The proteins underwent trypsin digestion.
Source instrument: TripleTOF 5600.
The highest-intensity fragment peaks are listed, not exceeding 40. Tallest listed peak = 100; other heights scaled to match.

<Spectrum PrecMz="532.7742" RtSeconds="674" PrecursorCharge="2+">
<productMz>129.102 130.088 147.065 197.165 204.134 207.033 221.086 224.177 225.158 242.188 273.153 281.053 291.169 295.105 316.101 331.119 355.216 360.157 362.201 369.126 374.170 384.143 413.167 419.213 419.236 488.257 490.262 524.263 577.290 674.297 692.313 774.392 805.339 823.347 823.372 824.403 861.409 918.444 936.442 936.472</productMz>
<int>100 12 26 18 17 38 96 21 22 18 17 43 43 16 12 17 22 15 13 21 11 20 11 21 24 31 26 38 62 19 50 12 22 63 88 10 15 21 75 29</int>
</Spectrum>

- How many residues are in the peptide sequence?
  Peptide length = 11 residues.

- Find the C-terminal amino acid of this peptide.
  K (lysine).

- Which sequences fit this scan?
  KLMDSAGASGK (99%)

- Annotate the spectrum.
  [(129.102, "y1-18"), (130.088, "y1-17"), (204.134, "y2"), (224.177, "b2-18"), (225.158, "b2-17"), (242.188, "b2"), (273.153, "y3-18"), (291.169, "y3"), (355.216, "b3-18"), (360.157, "int(LMD)"), (362.201, "y4"), (488.257, "b4"), (490.262, "y6"), (524.263, "prec-17^2"), (577.290, "y7"), (692.313, "y8"), (774.392, "b8"), (805.339, "y9-18"), (823.372, "y9"), (861.409, "b9"), (918.444, "b10"), (936.442, "y10")]